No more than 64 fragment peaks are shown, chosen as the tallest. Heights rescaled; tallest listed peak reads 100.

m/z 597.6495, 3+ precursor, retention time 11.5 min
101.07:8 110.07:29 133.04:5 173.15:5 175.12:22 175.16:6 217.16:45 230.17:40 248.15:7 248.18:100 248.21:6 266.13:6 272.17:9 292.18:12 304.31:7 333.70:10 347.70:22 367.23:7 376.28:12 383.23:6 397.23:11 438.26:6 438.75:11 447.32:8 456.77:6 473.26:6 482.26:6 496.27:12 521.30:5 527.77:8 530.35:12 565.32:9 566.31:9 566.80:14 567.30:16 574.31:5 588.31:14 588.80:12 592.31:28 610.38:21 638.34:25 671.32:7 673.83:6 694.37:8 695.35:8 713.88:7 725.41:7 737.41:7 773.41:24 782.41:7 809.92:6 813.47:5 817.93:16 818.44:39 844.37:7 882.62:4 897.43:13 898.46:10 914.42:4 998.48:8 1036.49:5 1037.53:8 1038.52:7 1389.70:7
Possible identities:
* (+229.16)-AHAGQVTC(+57.02)VAASPHR (prob. 98%)
Elemental formula: C72[13C]4H124N25[15N]O22S
Calculated mass: 1789.9209 Da
Share of listed intensity explained: 31%
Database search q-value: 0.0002
Protein match: Methylosome protein WDR77 (Wdr77, Q4QR85)
Location: 165-179
Protein's organism: Rattus norvegicus
Measured neutral mass: 1789.927 Da
Order not shown by the fragments: A1-H2, A3-Q5, S12-H14
Assigned peaks:
175.12,y(1)
496.27,y(4)
567.30,y(5)
638.34,y(6)
737.41,y(7)
897.43,y(8)
998.48,y(9)
438.26,b(2)
694.37,b(5)
347.70,b(5)^2+
397.23,b(6)^2+
527.77,b(8)^2+
438.75,b(7)-18^2+
266.13,HAG internal
101.07,imm Q
110.07,imm H
133.04,imm C(cam)
230.17,intact tag

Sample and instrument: organism=Rattus norvegicus. The sample: material: adenohypophysis; multiplexed conditions: negative control and GnRH (gonadorelin) treated. For digestion, trypsin was used. The instrument was Q Exactive HF, and the fragmentation method was HCD.